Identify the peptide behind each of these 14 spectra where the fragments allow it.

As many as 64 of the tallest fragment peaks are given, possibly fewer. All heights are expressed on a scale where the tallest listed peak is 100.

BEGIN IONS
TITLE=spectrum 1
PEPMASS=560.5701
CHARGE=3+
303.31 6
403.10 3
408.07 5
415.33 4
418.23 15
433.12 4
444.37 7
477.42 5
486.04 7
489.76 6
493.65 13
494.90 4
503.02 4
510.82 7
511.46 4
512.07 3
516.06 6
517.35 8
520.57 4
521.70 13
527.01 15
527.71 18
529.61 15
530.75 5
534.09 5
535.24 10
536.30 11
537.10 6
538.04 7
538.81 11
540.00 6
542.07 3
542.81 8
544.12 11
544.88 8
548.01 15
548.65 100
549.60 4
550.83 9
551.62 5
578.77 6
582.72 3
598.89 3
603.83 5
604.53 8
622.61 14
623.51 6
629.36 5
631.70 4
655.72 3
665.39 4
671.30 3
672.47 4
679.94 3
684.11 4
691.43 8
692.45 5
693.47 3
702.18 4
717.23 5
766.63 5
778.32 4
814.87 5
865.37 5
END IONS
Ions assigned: 303.31 (y2) | 418.23 (y3 or b5-H3PO4) | 517.35 (y4) | 538.81 (b11(2+)) | 691.43 (y6) | 702.18 (b7) | 865.37 (y8)
Proposed peptides:
#1 SGS(ph)GM(ox)SVISSSSVDQR (40%)
#2 S(ph)GSGM(ox)SVISSSSVDQR (35%)
#3 SGSGM(ox)S(ph)VISSSSVDQR (20%)
Too few site-determining ions to place the modification firmly.

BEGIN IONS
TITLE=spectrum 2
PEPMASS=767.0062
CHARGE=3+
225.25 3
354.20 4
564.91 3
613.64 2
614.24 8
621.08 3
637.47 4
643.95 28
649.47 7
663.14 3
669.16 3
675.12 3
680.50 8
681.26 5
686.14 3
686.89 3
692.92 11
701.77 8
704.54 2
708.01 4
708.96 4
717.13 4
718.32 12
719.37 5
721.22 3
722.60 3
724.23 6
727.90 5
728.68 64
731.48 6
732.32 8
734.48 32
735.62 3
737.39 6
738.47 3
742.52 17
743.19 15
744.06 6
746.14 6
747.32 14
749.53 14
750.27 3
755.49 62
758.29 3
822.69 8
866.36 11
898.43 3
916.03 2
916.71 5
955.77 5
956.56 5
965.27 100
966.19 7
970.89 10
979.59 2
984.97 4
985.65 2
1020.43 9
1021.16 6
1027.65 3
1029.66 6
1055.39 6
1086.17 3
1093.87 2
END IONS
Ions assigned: 564.91 (y11-H3PO4(2+)) | 614.24 (y11(2+)) | 643.95 (y13-H3PO4(2+) or y18(3+)) | 649.47 (y12(2+)) | 692.92 (y13(2+)) | 734.48 (precursor-H3PO4(3+)) | 737.39 (y6-H2O) | 738.47 (y6-H2O isotope) | 742.52 (y14(2+)) | 755.49 (y6) | 866.36 (y7-H2O or y16(2+)) | 916.03 (y18-H3PO4(2+)) | 965.27 (y18(2+)) | 979.59 (b19-H3PO4(2+)) | 1086.17 (y20(2+))
Proposed peptides:
#1 QNQPTSC(cam)VSAPASSETSRS(ph)PK (40%)
#2 QNQPTSC(cam)VSAPASSETS(ph)RSPK (20%)
#3 QNQPTSC(cam)VSAPAS(ph)SETSRSPK (15%)
#4 QNQPTSC(cam)VSAPASS(ph)ETSRSPK (15%)
Too few site-determining ions to place the modification firmly.

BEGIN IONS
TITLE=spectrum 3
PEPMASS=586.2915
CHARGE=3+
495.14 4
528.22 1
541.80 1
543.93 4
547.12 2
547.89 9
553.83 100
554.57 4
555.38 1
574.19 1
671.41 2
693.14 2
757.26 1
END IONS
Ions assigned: 553.83 (precursor-H3PO4(3+)) | 693.14 (b13-H3PO4(2+))
Proposed peptides:
#1 RSALS(ph)SSLRDLSEAGK (25%)
#2 RSALSSS(ph)LRDLSEAGK (20%)
#3 RSALSS(ph)SLRDLSEAGK (20%)
#4 RS(ph)ALSSSLRDLSEAGK (20%)
#5 other (15%)
Too few site-determining ions to place the modification firmly.

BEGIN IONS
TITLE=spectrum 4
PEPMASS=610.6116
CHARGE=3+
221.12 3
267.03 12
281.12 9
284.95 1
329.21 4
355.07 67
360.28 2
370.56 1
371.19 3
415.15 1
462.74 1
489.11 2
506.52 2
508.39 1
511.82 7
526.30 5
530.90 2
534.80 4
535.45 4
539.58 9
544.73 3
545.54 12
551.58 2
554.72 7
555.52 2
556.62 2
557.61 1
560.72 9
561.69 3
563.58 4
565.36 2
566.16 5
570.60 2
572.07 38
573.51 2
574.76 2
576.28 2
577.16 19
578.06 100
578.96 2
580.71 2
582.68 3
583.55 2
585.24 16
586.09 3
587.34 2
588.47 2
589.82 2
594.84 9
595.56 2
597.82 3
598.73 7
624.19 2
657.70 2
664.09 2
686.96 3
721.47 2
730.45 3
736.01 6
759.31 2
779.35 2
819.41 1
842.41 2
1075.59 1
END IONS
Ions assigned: 281.12 (y5(2+)) | 329.21 (y6(2+)) | 360.28 (b4) | 511.82 (y9(2+)) | 526.30 (b6-H3PO4) | 554.72 (y11-H3PO4(2+)) | 578.06 (precursor-H3PO4(3+)) | 594.84 (y11-H2O(2+)) | 686.96 (y13-H3PO4(2+)) | 730.45 (y14-H3PO4(2+)) | 736.01 (y13(2+)) | 779.35 (y14(2+))
Proposed peptides:
#1 SGKSPS(ph)PSPTS(ph)PGSLRK (55%)
#2 SGKSPSPS(ph)PTS(ph)PGSLRK (20%)
#3 SGKS(ph)PSPSPTS(ph)PGSLRK (10%)
#4 SGKSPS(ph)PS(ph)PTSPGSLRK (5%)
Too few site-determining ions to place the modification firmly.

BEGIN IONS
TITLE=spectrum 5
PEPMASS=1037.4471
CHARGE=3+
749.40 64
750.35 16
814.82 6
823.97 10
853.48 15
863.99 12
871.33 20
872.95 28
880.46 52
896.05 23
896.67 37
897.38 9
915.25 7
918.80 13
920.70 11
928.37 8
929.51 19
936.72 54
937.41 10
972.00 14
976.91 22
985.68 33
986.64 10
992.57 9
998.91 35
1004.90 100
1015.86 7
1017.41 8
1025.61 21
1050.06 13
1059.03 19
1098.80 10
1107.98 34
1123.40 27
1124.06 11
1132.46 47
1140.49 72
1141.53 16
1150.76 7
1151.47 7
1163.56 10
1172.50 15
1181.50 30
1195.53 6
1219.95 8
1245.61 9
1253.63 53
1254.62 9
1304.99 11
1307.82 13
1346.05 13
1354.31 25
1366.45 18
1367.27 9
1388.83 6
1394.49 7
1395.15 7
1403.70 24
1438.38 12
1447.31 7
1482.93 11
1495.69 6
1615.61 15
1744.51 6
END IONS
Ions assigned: 749.40 (y7) | 750.35 (y7 isotope) | 823.97 (b14-H3PO4(2+)) | 853.48 (y15(2+)) | 863.99 (b14-H2O(2+)) | 872.95 (b14(2+)) | 880.46 (b15-H3PO4(2+)) | 896.67 (y8) | 929.51 (b15(2+)) | 936.72 (y16(2+) or b16-H3PO4(2+)) | 976.91 (b16-H2O(2+)) | 985.68 (b16(2+)) | 1004.90 (precursor-H3PO4(3+)) | 1025.61 (y9) | 1059.03 (b18-H3PO4(2+)) | 1107.98 (b18(2+)) | 1123.40 (a9 or y10-NH3) | 1132.46 (b19-H3PO4(2+)) | 1140.49 (y10) | 1141.53 (y10 isotope) | 1151.47 (b9) | 1172.50 (b19-H2O(2+)) | 1181.50 (b19(2+)) | 1245.61 (y21(2+)) | 1253.63 (y11) | 1254.62 (y11 isotope) | 1304.99 (b22-H3PO4(2+) or y23-H3PO4(2+)) | 1394.49 (b23-H2O(2+)) | 1403.70 (b23(2+)) | 1447.31 (b24(2+)) | 1482.93 (b25(2+)) | 1495.69 (y13) | 1615.61 (b13) | 1744.51 (b14)
Proposed peptides:
#1 M(ox)KESETFS(ph)DSS(ph)PIEIIDEFPTFVSAK (25%)
#2 M(ox)KES(ph)ETFSDSS(ph)PIEIIDEFPTFVSAK (20%)
#3 M(ox)KESET(ph)FSDSS(ph)PIEIIDEFPTFVSAK (15%)
#4 M(ox)KESETFSDS(ph)S(ph)PIEIIDEFPTFVSAK (10%)
#5 other (30%)
Too few site-determining ions to place the modification firmly.

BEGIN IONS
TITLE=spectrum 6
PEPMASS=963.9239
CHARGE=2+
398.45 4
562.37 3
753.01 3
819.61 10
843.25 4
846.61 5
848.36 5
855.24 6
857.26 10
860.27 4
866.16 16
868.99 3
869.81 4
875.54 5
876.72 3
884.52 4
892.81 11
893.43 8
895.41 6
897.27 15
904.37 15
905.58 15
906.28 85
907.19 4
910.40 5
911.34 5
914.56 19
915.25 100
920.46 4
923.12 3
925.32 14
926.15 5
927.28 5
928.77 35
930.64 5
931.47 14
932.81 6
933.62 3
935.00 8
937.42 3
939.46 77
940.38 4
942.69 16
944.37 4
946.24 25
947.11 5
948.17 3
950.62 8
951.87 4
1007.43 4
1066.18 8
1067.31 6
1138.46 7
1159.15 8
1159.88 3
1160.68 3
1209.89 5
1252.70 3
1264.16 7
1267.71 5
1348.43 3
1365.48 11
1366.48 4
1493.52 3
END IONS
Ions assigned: 843.25 (y8-NH3) | 860.27 (y8) | 904.37 (b15(2+)) | 915.25 (precursor-H3PO4(2+)) | 920.46 (b7) | 1007.43 (y9) | 1138.46 (b9) | 1267.71 (b11-H3PO4) | 1348.43 (b11-NH3) | 1365.48 (b11) | 1366.48 (b11 isotope) | 1493.52 (b12)
Proposed peptides:
#1 RLKS(ph)S(ph)TSFANIQENAT (35%)
#2 RLKS(ph)STS(ph)FANIQENAT (20%)
#3 RLKSS(ph)TS(ph)FANIQENAT (15%)
#4 RLKS(ph)ST(ph)SFANIQENAT (10%)
#5 other (20%)
Too few site-determining ions to place the modification firmly.

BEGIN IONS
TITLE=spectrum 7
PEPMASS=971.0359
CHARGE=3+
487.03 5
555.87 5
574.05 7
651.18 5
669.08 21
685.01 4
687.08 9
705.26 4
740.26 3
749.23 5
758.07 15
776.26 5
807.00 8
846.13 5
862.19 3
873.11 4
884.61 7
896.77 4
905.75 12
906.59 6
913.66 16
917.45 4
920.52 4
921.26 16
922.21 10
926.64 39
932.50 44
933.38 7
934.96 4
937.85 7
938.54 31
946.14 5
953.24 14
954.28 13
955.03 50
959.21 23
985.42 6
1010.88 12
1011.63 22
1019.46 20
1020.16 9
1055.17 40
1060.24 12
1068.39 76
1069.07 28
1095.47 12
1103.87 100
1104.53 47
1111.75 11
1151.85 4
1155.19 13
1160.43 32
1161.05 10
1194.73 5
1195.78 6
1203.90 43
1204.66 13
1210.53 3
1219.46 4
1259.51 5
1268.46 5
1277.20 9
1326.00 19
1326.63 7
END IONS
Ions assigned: 685.01 (y10(2+)) | 705.26 (b6) | 749.23 (y11(2+)) | 758.07 (y12-H3PO4(2+)) | 776.26 (b7) | 807.00 (y12(2+)) | 905.75 (y14-H3PO4(2+)) | 926.64 (b15-H2O(2+)) | 938.54 (precursor-H3PO4(3+)) | 955.03 (y14(2+)) | 985.42 (b9-H2O) | 1011.63 (y15(2+)) | 1055.17 (y17-H3PO4(2+)) | 1068.39 (y16(2+)) | 1103.87 (y17(2+)) | 1111.75 (y18-H3PO4(2+)) | 1155.19 (y19-H3PO4(2+)) | 1160.43 (y18(2+)) | 1203.90 (y19(2+)) | 1219.46 (y20-H3PO4(2+)) | 1268.46 (y20(2+)) | 1277.20 (y21-H3PO4(2+)) | 1326.00 (y21(2+))
Proposed peptides:
#1 EMDESLANLS(ph)EDEYYS(ph)EEERNAK (55%)
#2 EMDESLANLS(ph)EDEY(ph)YSEEERNAK (20%)
#3 EMDESLANLS(ph)EDEYY(ph)SEEERNAK (15%)
#4 EMDESLANLSEDEY(ph)YS(ph)EEERNAK (5%)
Too few site-determining ions to place the modification firmly.

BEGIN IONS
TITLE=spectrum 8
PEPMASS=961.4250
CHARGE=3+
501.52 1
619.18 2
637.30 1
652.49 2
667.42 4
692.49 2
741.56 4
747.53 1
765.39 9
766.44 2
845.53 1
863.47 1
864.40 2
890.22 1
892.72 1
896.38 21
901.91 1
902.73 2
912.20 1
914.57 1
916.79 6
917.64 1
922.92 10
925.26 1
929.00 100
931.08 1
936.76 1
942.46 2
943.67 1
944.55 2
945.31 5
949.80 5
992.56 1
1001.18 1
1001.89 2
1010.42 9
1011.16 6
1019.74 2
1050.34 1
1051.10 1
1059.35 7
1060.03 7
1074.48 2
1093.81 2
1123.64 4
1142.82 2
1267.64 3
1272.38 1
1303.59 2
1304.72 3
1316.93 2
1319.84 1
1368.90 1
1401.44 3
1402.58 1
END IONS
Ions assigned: 667.42 (y6-H3PO4) | 765.39 (y6) | 929.00 (precursor-H3PO4(3+)) | 1010.42 (b18-H3PO4(2+) or b17(2+)) | 1142.82 (b20-H3PO4(2+)) | 1267.64 (y22-H3PO4(2+)) | 1304.72 (b22(2+)) | 1316.93 (y22(2+)) | 1401.44 (b11) | 1402.58 (b11 isotope)
Proposed peptides:
#1 HIKEEPLS(ph)EEEPC(cam)TSTAVPS(ph)PEKK (80%)
#2 HIKEEPLSEEEPC(cam)TS(ph)TAVPS(ph)PEKK (10%)
Too few site-determining ions to place the modification firmly.

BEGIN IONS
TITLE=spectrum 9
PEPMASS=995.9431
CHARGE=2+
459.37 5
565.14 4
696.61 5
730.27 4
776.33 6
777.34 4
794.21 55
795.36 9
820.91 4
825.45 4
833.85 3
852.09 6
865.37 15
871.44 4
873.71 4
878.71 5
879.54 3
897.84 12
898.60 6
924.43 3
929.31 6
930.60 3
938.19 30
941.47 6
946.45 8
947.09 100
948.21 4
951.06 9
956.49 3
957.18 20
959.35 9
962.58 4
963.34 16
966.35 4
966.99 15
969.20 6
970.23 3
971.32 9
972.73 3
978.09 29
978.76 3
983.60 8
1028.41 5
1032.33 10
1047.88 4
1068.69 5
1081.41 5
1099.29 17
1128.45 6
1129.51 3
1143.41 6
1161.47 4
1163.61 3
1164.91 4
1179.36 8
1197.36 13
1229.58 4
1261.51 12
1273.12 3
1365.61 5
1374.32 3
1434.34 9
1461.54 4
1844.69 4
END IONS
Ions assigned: 459.37 (y4) | 730.27 (b7) | 794.21 (y7) | 795.36 (y7 isotope) | 825.45 (y15(2+)) | 833.85 (y16-H3PO4(2+)) | 865.37 (y8) | 941.47 (b9-H2O) | 947.09 (precursor-H3PO4(2+)) | 959.35 (b9) | 1028.41 (b10-H3PO4) | 1032.33 (y9) | 1099.29 (b11-H3PO4) | 1143.41 (y10-NH3) | 1163.61 (y11-H3PO4) | 1179.36 (b11-H2O) | 1197.36 (b11) | 1261.51 (y11) | 1365.61 (b13) | 1434.34 (b14-H3PO4) | 1461.54 (y13) | 1844.69 (b17)
Proposed peptides:
#1 ILDTSSLTQS(ph)APAS(ph)PTNK (85%)
#2 ILDTSSLT(ph)QSAPAS(ph)PTNK (10%)
Too few site-determining ions to place the modification firmly.

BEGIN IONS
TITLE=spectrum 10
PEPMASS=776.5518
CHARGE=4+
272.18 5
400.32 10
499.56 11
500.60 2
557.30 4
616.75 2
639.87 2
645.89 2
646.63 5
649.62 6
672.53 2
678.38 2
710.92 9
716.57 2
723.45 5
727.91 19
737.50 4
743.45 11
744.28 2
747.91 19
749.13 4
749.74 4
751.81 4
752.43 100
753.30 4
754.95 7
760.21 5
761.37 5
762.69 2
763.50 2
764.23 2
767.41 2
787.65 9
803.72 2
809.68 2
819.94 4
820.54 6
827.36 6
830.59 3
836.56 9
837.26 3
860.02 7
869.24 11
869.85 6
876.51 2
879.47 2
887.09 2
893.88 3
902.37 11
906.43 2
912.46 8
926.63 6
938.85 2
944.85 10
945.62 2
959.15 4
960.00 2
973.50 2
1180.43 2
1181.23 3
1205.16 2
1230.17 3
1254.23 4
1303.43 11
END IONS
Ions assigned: 272.18 (y2) | 400.32 (y3) | 499.56 (y4) | 500.60 (y4 isotope) | 646.63 (y5) | 710.92 (b17-H3PO4(3+)) | 743.45 (y6-H2O or b17(3+)) | 752.43 (precursor-H3PO4(4+)) | 787.65 (b19-H3PO4(3+)) | 809.68 (b13-H3PO4(2+)) | 836.56 (b20-H3PO4(3+)) | 869.24 (b20(3+)) | 902.37 (b21(3+)) | 944.85 (b22(3+) or b23-H3PO4(3+)) | 1254.23 (b20-H3PO4(2+)) | 1303.43 (b20(2+))
Proposed peptides:
#1 VEFRHEAEDC(cam)KFS(ph)DDS(ph)DDDFVQPR (90%)

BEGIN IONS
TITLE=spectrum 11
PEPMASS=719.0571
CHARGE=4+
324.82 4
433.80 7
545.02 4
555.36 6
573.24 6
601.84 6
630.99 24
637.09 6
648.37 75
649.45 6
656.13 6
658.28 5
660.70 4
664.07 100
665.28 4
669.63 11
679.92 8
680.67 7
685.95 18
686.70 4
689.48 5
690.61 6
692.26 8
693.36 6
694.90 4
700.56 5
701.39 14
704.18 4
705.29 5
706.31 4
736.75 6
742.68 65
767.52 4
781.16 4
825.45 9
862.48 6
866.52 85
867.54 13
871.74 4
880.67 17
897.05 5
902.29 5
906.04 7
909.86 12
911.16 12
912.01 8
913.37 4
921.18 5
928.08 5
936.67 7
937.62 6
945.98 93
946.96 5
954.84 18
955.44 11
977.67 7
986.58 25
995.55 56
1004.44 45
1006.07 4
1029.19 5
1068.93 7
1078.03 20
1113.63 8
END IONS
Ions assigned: 648.37 (y6) | 649.45 (y6 isotope) | 701.39 (y7-H2O) | 825.45 (b14(2+)) | 866.52 (y8) | 867.54 (y8 isotope) | 880.67 (b8 or y24-H2O(3+)) | 906.04 (b17-H3PO4(2+)) | 911.16 (b16(2+)) | 945.98 (b17-H2O(2+)) | 954.84 (b17(2+)) | 995.55 (b9) | 1004.44 (b18(2+)) | 1029.19 (b19-H3PO4(2+)) | 1078.03 (b19(2+)) | 1113.63 (b20(2+))
Proposed peptides:
#1 SEDDSAKFDS(ph)NEEDTASVFAPSFGLK (50%)
#2 S(ph)EDDSAKFDSNEEDTASVFAPSFGLK (15%)
#3 SEDDS(ph)AKFDSNEEDTASVFAPSFGLK (15%)
#4 SEDDSAKFDSNEEDT(ph)ASVFAPSFGLK (10%)
#5 other (10%)
Too few site-determining ions to place the modification firmly.

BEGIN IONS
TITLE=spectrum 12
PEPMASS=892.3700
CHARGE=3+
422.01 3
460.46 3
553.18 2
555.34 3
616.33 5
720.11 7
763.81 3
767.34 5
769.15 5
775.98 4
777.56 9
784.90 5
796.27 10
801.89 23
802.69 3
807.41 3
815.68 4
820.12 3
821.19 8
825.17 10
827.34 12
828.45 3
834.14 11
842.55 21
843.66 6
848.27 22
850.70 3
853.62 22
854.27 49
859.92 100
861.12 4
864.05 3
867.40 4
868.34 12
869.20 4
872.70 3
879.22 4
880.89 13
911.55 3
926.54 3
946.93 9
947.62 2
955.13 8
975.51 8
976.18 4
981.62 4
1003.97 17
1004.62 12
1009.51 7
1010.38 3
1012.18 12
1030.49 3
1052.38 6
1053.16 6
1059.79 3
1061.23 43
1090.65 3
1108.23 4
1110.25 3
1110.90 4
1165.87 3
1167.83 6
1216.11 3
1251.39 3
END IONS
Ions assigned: 460.46 (y4) | 555.34 (b5) | 616.33 (y6) | 720.11 (y12(2+)) | 777.56 (b14(2+) or y13(2+)) | 825.17 (b15-H2O(2+) or y14-H2O(2+)) | 834.14 (y14(2+) or b15(2+)) | 842.55 (y8) | 843.66 (y8 isotope) | 859.92 (precursor-H3PO4(3+)) | 868.34 (b16-H3PO4(2+)) | 926.54 (y17-H3PO4(2+)) | 946.93 (y16(2+)) | 955.13 (y18-H3PO4(2+)) | 975.51 (y17(2+)) | 1003.97 (y18(2+)) | 1012.18 (y19-H3PO4(2+)) | 1030.49 (b18(2+)) | 1059.79 (b20-H3PO4(2+)) | 1061.23 (y19(2+)) | 1167.83 (y21(2+))
Proposed peptides:
#1 SSS(ph)NVNGGPELDRC(cam)LS(ph)PEGVNGNR (35%)
#2 SS(ph)SNVNGGPELDRC(cam)LS(ph)PEGVNGNR (35%)
#3 S(ph)SSNVNGGPELDRC(cam)LS(ph)PEGVNGNR (25%)
Too few site-determining ions to place the modification firmly.

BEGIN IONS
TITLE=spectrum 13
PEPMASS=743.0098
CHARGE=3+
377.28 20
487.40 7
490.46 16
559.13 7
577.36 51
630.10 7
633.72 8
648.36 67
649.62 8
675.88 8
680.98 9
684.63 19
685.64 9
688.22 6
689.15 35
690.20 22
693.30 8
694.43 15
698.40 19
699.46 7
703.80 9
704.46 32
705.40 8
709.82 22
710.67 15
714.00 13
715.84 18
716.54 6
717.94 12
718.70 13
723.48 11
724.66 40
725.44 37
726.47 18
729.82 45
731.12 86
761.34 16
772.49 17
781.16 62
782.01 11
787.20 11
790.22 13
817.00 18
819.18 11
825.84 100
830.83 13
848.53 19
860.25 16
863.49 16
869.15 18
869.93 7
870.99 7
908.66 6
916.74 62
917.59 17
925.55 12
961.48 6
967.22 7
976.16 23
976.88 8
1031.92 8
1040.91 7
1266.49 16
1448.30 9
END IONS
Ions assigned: 377.28 (y3) | 487.40 (b6) | 490.46 (y4) | 577.36 (y5) | 633.72 (b13(2+)) | 648.36 (y6) | 761.34 (y7) | 817.00 (b17-H2O(2+)) | 825.84 (b17(2+)) | 848.53 (y8) | 870.99 (y16(2+)) | 976.88 (b20(2+)) | 1040.91 (b21(2+)) | 1266.49 (b13)
Proposed peptides:
#1 GSPTGSS(ph)PNNASELSLASLTEK (55%)
#2 GS(ph)PTGSSPNNASELSLASLTEK (25%)
#3 GSPTGS(ph)SPNNASELSLASLTEK (5%)
#4 other (15%)
Too few site-determining ions to place the modification firmly.

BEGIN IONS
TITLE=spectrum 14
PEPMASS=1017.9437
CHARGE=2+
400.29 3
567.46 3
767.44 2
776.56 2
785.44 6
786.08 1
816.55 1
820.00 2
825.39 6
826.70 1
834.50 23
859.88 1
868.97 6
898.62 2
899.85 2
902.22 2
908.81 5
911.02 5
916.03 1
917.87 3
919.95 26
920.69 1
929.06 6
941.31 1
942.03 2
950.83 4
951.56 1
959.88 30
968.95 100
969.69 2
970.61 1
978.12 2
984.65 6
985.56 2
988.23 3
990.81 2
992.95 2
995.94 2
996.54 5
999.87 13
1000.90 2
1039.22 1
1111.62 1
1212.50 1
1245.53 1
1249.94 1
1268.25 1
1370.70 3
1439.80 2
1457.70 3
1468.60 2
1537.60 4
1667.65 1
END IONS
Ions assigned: 400.29 (y4) | 767.44 (y7) | 785.44 (y16-H3PO4(2+)) | 825.39 (y16-H2O(2+)) | 834.50 (y16(2+)) | 868.97 (y17-H3PO4(2+)) | 898.62 (y9-H3PO4) | 917.87 (y17(2+)) | 968.95 (precursor-H3PO4(2+)) | 996.54 (y9) | 1457.70 (y14)
Proposed peptides:
#1 SLS(ph)PLSGTTDTKAES(ph)PAGR (98%)

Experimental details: Origin (species): Mus musculus. The study asks whether chitinase-like protein 3 (CHIL3), secreted by endothelial colony-forming cells, acts as a niche factor for neural stem cells. Mouse secondary neurospheres were cultured with recombinant CHIL3 or with control medium plus FGF-2 and EGF for 3 or 7 days, and their phosphoproteomes were compared by label-free nanoLC-MS/MS. Protein digestion was performed with trypsin. Analysis was carried out on LTQ Orbitrap. Fragment m/z values are accurate only to about 0.5.